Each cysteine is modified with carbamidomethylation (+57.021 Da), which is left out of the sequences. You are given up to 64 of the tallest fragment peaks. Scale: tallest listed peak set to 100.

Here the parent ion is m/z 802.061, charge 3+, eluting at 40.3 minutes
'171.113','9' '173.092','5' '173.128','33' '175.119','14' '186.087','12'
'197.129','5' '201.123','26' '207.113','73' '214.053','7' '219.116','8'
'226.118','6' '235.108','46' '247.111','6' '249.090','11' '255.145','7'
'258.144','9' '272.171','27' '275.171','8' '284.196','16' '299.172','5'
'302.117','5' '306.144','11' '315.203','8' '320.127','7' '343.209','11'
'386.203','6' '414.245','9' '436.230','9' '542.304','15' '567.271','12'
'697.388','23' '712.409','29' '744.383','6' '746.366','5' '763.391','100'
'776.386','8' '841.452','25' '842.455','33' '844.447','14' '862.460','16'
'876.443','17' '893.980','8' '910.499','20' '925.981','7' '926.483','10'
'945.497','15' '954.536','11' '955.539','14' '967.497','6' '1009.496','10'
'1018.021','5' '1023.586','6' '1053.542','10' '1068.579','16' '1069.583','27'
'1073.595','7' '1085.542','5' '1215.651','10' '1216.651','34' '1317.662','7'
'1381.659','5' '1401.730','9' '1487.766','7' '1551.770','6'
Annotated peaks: 175.12 (y1), 436.23 (y3), 567.27 (y4), 763.39 (y6), 862.46 (y7), 1009.50 (y8), 1381.66 (y11), 1551.77 (y13), 776.39 (y13^2), 876.44 (y15^2), 925.98 (y16^2), 1085.54 (y19^2), 235.11 (b2), 306.14 (b3), 746.37 (y6-NH3), 945.50 (y8-CH4SO), 1073.60 (y9-CH4SO), 1317.66 (y11-CH4SO), 1487.77 (y13-CH4SO), 744.38 (y13-CH4SO^2), 844.45 (y15-CH4SO^2), 893.98 (y16-CH4SO^2), 1053.54 (y19-CH4SO^2), 207.11 (a2), 284.20 (internal LGI), 302.12 (internal ATM[Oxidation]-H2O), 320.13 (internal ATM[Oxidation]), 926.48 (y16^2+i)
Proposed peptides:
- AYATM[Oxidation]VSLGIEDKM[Oxidation]VPVMFNR - 99%
Modifications: oxidation on M5 and oxidation on M14
Molecular formula: C105H170N26O32S3
Monoisotopic mass: 2403.1637 Da
Intensity explained: 48%
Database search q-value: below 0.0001
Source protein: Thiol:disulfide interchange protein (dsbA, B6ENZ4)
Position in protein: 99-119
Stretches of unproven order: A1-Y2, T4-M5, S7-L8, G9-I10, E11-K13, P16-V17, F19-N20
Looks chimeric with: SLGQFNLEGIQAAPR [z=2] - 201.12 (b2), 258.14 (b3), 272.17 (y2), 343.21 (y3), 386.20 (b4), 414.25 (y4), 542.30 (y5), 712.41 (y7), 841.45 (y8), 954.54 (y9), 1068.58 (y10), 1215.65 (y11)

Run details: Origin (species): Aliivibrio salmonicida LFI1238. Sample conditions: strain: LFI1238; medium: minimal medium with 1% beta-chitin as sole carbon source; time: mid-exponential phase. Peptides were produced with trypsin as the protease. The mass spectrometer used was Q Exactive, with HCD as the fragmentation method.